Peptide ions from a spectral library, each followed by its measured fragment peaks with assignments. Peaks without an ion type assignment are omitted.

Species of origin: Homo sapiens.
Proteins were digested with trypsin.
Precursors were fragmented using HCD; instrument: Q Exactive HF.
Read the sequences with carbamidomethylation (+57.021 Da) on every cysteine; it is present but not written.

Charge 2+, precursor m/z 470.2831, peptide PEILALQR
	158.088|5 y1-NH3
	227.112|99 b2
	303.176|7 y2
	340.183|22 b3
	399.239|10 y3-NH3
	425.275|4 a4
	453.273|5 b4
	487.293|49 y4
	600.388|89 y5
	696.418|4 y6-NH3
	713.480|100 y6
	842.503|85 y7
Match confidence: 98%